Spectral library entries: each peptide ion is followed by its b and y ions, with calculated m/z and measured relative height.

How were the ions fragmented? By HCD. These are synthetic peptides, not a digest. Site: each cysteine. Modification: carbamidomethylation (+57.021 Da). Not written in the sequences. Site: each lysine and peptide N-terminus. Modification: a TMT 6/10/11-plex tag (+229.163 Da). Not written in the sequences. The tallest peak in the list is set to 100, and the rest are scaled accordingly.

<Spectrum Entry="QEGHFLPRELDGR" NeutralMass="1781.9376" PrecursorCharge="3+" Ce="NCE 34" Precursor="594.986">
<moz>120.081 175.119 232.140 341.180 358.229 414.714 421.728 460.251 471.256 478.270 487.271 544.293 597.833 620.333 648.844 662.354 681.352 713.365 718.896 776.409 804.920 828.420 941.504</moz>
<h>8 18 100 24 5 16 3 3 6 1 6 7 4 1 8 3 11 4 3 80 8 4 4</h>
<ion>"imm. F" "y1" "y2" "b4^2" "b1" "b5^2" "y7^2" "y4" "b6^2" "y8^2" "b2" "b3" "b8^2" "y10^2" "y11^2" "b9^2" "b4" "y12^2" "b10^2" "b11^2" "b12^2" "b5" "b6"</ion>
</Spectrum>

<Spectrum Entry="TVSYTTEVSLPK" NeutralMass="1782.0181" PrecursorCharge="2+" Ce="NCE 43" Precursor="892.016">
<moz>331.218 376.276 430.286 473.328 517.318 586.413 673.445 680.382 772.513 781.429 882.477 1011.520 1110.588 1197.620</moz>
<h>61 26 35 100 43 5 6 20 3 17 11 19 5 3</h>
<ion>"b1" "y1" "b2" "y2" "b3" "y3" "y4" "b4" "y5" "b5" "b6" "b7" "b8" "b9"</ion>
</Spectrum>

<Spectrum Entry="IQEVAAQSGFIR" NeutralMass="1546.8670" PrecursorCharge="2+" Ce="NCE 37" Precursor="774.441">
<moz>175.119 288.203 343.254 435.271 471.313 492.293 579.325 600.355 699.424 707.383 770.461 778.421 841.498 849.458 948.526 969.557 1056.589 1077.569 1113.610 1205.627 1260.679</moz>
<h>88 9 93 5 49 13 18 87 62 14 73 25 53 51 58 26 11 42 27 100 16</h>
<ion>"y1" "y2" "b1" "y3" "b2" "y4" "y5" "b3" "b4" "y6" "b5" "y7" "b6" "y8" "y9" "b7" "b8" "y10" "b9" "y11" "b10"</ion>
</Spectrum>

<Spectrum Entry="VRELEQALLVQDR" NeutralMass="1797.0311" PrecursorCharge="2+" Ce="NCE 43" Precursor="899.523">
<moz>175.119 290.146 329.239 418.204 485.340 492.787 517.273 528.306 584.848 614.382 630.357 641.390 690.924 727.466 735.407 743.441 812.467 814.478 856.509 942.537 984.568 1055.605 1071.579 1168.689 1184.663 1281.773 1313.706 1380.841 1623.927</moz>
<h>100 10 20 10 10 51 10 61 42 6 6 12 2 1 2 4 3 7 16 9 8 16 4 10 6 6 3 1 4</h>
<ion>"y1" "y2" "b1" "y3" "b2" "b6^2" "y4" "b7^2" "b8^2" "b3" "y5" "b9^2" "b10^2" "b4" "y12^2" "y6" "b12^2" "y7" "b5" "y8" "b6" "b7" "y9" "b8" "y10" "b9" "y11" "b10" "b12"</ion>
</Spectrum>

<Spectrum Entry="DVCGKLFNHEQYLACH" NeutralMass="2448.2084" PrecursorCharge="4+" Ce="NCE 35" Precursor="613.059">
<moz>156.077 316.107 345.197 387.145 444.266 500.229 509.791 510.615 529.230 553.629 566.333 596.315 596.973 604.296 639.868 650.670 663.292 688.364 696.889 712.043 765.419 829.940 920.393</moz>
<h>100 13 13 9 2 6 16 13 1 17 17 33 12 6 14 12 4 6 42 2 7 4 2</h>
<ion>"y1" "y2" "b1" "y3" "b2" "y4" "b5^2" "b9^3" "y8^2" "b10^3" "b6^2" "b11^3" "y12^3" "b3" "b7^2" "b12^3" "y5" "b13^3" "b8^2" "b14^3" "b9^2" "b10^2" "y7"</ion>
</Spectrum>

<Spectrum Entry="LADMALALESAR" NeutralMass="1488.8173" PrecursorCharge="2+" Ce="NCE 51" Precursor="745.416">
<moz>175.119 246.156 333.188 343.254 414.291 462.231 529.318 575.315 646.352 660.359 731.396 759.436 830.473 844.480 915.517 961.514</moz>
<h>59 9 22 29 14 4 100 3 4 56 66 2 2 16 4 7</h>
<ion>"y1" "y2" "y3" "b1" "b2" "y4" "b3" "y5" "y6" "b4" "b5" "y7" "y8" "b6" "b7" "y9"</ion>
</Spectrum>

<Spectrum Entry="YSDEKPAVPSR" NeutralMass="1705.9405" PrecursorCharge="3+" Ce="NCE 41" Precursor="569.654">
<moz>175.119 262.151 359.204 393.234 458.272 480.266 492.314 529.309 541.300 556.835 589.827 595.292 614.348 625.345 626.362 657.864 674.879 724.335 766.922 983.620 1081.593 1112.662 1227.689 1314.721</moz>
<h>100 5 57 29 12 14 32 9 88 66 19 95 7 100 81 26 39 28 28 2 1 2 1 3</h>
<ion>"y1" "y2" "y3" "b1" "y4" "b2" "y7^2" "y5" "b5^2" "y8^2" "b6^2" "b3" "y9^2" "b7^2" "y6" "y10^2" "b8^2" "b4" "b10^2" "y7" "b5" "y8" "y9" "y10"</ion>
</Spectrum>

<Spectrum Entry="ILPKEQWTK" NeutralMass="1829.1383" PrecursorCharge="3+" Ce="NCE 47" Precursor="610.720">
<moz>343.254 376.276 455.828 456.338 477.323 520.349 584.379 639.385 663.403 677.418 687.911 744.453 791.461 920.504</moz>
<h>100 51 4 52 36 7 12 3 20 2 17 3 8 9</h>
<ion>"b1" "y1" "b4^2" "b2" "y2" "b5^2" "b6^2" "y6^2" "y3" "b7^2" "y7^2" "y8^2" "y4" "y5"</ion>
</Spectrum>

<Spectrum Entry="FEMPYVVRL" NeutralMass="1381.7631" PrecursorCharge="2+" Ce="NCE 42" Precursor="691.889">
<moz>132.102 288.203 377.239 387.271 486.340 506.281 637.322 734.374 746.456 877.496 897.438 996.506 1006.539 1095.575</moz>
<h>2 9 24 3 5 68 100 13 21 26 57 21 10 6</h>
<ion>"y1" "y2" "b1" "y3" "y4" "b2" "b3" "b4" "y6" "y7" "b5" "b6" "y8" "b7"</ion>
</Spectrum>

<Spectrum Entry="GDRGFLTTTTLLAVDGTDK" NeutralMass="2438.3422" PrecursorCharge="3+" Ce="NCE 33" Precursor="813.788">
<moz>376.276 402.219 488.774 491.303 539.298 589.822 592.350 640.346 649.372 696.888 753.430 764.399 788.948 838.483 839.477 863.467 895.996 934.504 976.541 1032.544 1047.588 1077.589 1160.672 1178.637 1279.684 1392.768 1505.853 1576.890</moz>
<h>62 5 2 17 7 21 12 83 71 100 71 79 52 7 5 45 17 52 2 2 24 2 5 2 10 14 5 2</h>
<ion>"y1" "b2" "b7^2" "y2" "b8^2" "b9^2" "y3" "b10^2" "y4" "b11^2" "b12^2" "y5" "b13^2" "b14^2" "y14^2" "y6" "b15^2" "y7" "b7" "b18^2" "y8" "b8" "y9" "b9" "b10" "b11" "b12" "b13"</ion>
</Spectrum>

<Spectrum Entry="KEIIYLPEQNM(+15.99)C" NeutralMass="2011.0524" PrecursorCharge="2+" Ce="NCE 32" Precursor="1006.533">
<moz>179.048 326.084 440.127 568.185 587.428 609.897 658.423 716.471 722.944 786.974 794.281 829.555 843.995 907.365 917.513 942.639 1105.702 1218.786 1444.882 1572.940</moz>
<h>5 23 22 9 10 73 5 20 19 20 73 29 35 9 9 46 83 100 7 4</h>
<ion>"y1" "y2" "y3" "y4" "b1" "b6^2" "b7^2" "b2" "b8^2" "b9^2" "y6" "b3" "b10^2" "y7" "b11^2" "b4" "b5" "b6" "b8" "b9"</ion>
</Spectrum>

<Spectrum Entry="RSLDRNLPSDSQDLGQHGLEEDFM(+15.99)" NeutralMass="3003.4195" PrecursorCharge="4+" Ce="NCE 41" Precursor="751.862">
<moz>166.053 313.122 351.211 386.271 429.261 461.923 473.303 486.283 490.934 533.620 542.825 571.962 586.387 609.657 628.664 634.867 671.350 692.381 701.414 717.036 735.897 736.044 773.738 799.926 816.753 857.440 898.109 913.982 942.492 1006.522 1075.051</moz>
<h>100 19 7 6 4 13 2 4 4 3 5 25 1 3 5 3 5 64 25 6 5 15 2 8 2 54 2 6 22 26 2</h>
<ion>"y1" "y2" "b4^2" "b1" "b5^2" "b10^3" "b2" "b6^2" "b11^3" "b12^3" "b7^2" "b13^3" "b3" "b14^3" "b15^3" "b9^2" "b16^3" "b10^2" "b4" "b17^3" "b11^2" "b18^3" "b19^3" "b12^2" "b20^3" "b13^2" "b22^3" "b14^2" "b15^2" "b16^2" "b17^2"</ion>
</Spectrum>

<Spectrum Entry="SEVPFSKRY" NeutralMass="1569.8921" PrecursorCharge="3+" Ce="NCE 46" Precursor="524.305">
<moz>182.081 317.202 338.182 446.245 513.800 545.313 563.335 627.856 642.366 782.472 789.434 876.466 929.541 1026.593</moz>
<h>2 16 4 100 7 57 4 2 3 1 4 2 2 10</h>
<ion>"y1" "b1" "y2" "b2" "y6^2" "b3" "y7^2" "y8^2" "b4" "y4" "b5" "b6" "y5" "y6"</ion>
</Spectrum>